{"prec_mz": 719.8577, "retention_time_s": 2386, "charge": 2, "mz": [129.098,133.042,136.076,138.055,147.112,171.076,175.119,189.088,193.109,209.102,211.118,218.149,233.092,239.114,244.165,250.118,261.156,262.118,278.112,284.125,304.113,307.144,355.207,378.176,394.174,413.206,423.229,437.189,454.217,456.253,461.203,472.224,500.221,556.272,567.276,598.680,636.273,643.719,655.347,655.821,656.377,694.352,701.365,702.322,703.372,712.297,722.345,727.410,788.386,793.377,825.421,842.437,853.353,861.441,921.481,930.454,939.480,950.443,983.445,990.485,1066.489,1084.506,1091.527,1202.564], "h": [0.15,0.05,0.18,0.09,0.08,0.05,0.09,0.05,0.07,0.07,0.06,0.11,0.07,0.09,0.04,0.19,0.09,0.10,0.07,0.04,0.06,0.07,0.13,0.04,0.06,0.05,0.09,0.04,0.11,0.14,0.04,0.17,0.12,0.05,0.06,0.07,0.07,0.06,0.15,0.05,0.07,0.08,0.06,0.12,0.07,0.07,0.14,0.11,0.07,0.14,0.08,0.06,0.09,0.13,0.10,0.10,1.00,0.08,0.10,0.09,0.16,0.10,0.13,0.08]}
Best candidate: FNTHPDTGLTHAK
Match confidence: confident
Runners-up: -
Intensity explained: 39%
Cleavages seen: 8 of 12
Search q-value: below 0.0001
Measured neutral mass: 1437.701 Da
Peak assignments:
939.480	y9
1066.489	b10-H2O
456.253	y4
355.207	y3
500.221	b4
218.149	y2
727.410	y7
983.445	b9
921.481	y9-H2O
262.118	b2
1084.506	b10
853.353	b8-NH3
147.112	y1
825.421	y8-NH3
712.297	b6
842.437	y8
413.206	y8-NH3^2+

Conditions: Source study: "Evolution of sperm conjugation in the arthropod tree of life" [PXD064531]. Sample conditions: organism: Cuerna striata; material: spermatostyles (pooled from several males); extract: SDS-PAGE gel slice, in-gel tryptic digest; fraction: gel slice 2. The digestion used trypsin. Data were collected on Orbitrap Fusion Lumos.